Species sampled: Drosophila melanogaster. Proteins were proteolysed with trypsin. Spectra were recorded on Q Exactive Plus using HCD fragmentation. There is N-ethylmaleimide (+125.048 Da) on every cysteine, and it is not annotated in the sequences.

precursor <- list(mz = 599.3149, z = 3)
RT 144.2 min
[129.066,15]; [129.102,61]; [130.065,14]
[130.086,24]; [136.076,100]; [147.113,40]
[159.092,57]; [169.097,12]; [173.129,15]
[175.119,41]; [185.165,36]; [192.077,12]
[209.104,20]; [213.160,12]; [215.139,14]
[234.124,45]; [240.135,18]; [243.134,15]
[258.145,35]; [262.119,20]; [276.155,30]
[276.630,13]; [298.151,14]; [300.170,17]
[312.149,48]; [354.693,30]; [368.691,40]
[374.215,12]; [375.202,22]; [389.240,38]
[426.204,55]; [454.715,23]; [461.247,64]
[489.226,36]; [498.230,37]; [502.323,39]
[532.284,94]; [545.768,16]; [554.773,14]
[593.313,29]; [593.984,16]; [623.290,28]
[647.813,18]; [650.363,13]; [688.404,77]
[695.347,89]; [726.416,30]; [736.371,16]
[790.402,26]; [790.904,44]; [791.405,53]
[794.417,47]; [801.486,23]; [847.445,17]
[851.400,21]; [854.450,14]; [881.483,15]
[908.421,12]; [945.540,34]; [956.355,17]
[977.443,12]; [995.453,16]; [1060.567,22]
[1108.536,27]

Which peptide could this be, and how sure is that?
1. AHREELDGSLWLLEK | 0.99

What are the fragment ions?
147.113 (y1), 276.155 (y2), 389.240 (y3), 502.323 (y4), 688.404 (y5), 801.486 (y6), 945.540 (y8), 1060.567 (y9), 794.417 (y13 2+), 209.104 (b2), 623.290 (b5), 312.149 (b5 2+), 736.371 (b6), 368.691 (b6 2+), 851.400 (b7), 426.204 (b7 2+), 908.421 (b8), 454.715 (b8 2+), 995.453 (b9), 498.230 (b9 2+), 1108.536 (b10), 554.773 (b10 2+), 647.813 (b11 2+), 129.102 (y1-H2O), 130.086 (y1-NH3), 258.145 (y2-H2O), 977.443 (b9-H2O), 489.226 (b9-H2O 2+), 545.768 (b10-H2O 2+), 695.347 (b12-H2O 2+), 593.313 (precursor-H2O 3+), 215.139 (int(EL-CO)), 243.134 (int(EL)), 300.170 (int(LW)), 159.092 (imm(W))

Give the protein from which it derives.
Probable Rho GTPase-activating protein CG5521 (CG5521, Q9VB98), residues 76 to 90 (shared; other genes: 1).

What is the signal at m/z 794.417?
That's y13 2+ at m/z 794.417, in other words the last 13 residues (REELDGSLWLLEK), charge 2+.